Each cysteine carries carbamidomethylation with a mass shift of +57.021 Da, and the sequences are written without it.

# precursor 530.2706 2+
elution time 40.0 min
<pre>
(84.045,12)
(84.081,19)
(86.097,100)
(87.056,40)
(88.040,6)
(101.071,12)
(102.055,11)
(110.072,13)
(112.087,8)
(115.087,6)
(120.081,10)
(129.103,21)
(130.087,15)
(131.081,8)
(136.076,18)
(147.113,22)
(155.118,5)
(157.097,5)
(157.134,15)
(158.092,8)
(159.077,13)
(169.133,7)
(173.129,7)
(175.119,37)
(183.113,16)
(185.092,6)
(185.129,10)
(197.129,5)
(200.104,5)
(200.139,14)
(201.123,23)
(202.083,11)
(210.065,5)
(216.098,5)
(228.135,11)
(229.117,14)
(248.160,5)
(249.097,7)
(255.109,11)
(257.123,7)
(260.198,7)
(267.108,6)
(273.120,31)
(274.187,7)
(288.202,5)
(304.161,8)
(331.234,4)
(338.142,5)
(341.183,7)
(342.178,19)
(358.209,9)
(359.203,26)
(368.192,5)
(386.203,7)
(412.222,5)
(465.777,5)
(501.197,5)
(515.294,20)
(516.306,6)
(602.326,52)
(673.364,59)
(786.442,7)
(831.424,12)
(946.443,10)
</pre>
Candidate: LDDAENAALK
Match confidence: high
Next best: nothing close
Modifications: none
Explained intensity: 37%
Cleavages seen: 6 of 9
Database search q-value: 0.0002
Species: Caenorhabditis elegans
Observed mass: 1058.527 Da
Stretches of unproven order: D3-E5, N6-A7
Explained peaks: 86.097 immonium L/I; 87.056 immonium N; 201.123 a2; 147.113 y1; 129.103 y1-H2O; 84.081 immonium K-NH3; 130.087 y1-NH3; 229.117 b2; 84.045 immonium E-H2O; 831.424 y8; 102.055 immonium E; 946.443 y9; 257.123 int(NAA); 260.198 y2; 516.306 y5; 88.040 immonium D; 331.234 y3

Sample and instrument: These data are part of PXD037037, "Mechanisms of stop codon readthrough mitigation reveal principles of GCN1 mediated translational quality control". The study's record names Caenorhabditis elegans and Homo sapiens. Peptides were produced with trypsin as the protease. The measurements used Q Exactive HF as the mass spectrometer and HCD for fragmentation.